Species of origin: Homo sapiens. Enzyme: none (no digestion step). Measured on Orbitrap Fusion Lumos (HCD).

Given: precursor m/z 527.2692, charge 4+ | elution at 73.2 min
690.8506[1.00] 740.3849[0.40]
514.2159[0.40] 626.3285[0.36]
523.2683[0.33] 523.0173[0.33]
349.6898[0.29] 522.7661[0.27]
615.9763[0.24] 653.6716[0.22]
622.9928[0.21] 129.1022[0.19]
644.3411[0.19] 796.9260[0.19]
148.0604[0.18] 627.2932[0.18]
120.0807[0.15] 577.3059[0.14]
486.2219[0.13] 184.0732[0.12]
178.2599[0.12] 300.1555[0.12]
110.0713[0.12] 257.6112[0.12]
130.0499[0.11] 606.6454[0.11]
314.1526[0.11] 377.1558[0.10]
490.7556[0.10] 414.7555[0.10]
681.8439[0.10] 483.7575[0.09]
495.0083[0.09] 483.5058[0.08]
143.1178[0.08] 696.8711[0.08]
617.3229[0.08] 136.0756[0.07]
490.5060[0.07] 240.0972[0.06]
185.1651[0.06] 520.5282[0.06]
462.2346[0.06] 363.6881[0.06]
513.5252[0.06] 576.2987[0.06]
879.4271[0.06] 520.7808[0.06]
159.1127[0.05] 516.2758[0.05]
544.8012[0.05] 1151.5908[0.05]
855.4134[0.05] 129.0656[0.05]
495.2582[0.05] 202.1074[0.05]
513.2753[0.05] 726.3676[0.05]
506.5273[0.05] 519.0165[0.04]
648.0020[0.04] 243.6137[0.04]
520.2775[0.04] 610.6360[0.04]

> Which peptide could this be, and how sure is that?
{"(pyro)-QQHHLVEYMERRLAALE": 0.99}

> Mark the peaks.
- Imm-H, 110.0713
- y1-18, 130.0499
- Imm-Y, 136.0756
- y1, 148.0604
- b2, 240.0972
- b4^2+, 257.6112
- b5^2+, 314.1526
- b6^2+, 363.6881
- b3, 377.1558
- y7^2+, 414.7555
- a4, 486.2219
- b4, 514.2159
- parent-18^4+, 522.7661
- parent-17^4+, 523.0173
- parent-17^4+ M+1, 523.2683
- y9^2+, 544.8012
- y14^3+, 577.3059
- b15^3+, 615.9763
- y10-18^2+, 617.3229
- y15^3+, 622.9928
- y10^2+, 626.3285
- b5, 627.2932
- b16^3+, 653.6716
- y11-18^2+, 681.8439
- y11^2+, 690.8506
- b6, 726.3676
- y12^2+, 740.3849
- y13^2+, 796.9260
- b7, 855.4134
- b14-17^2+, 879.4271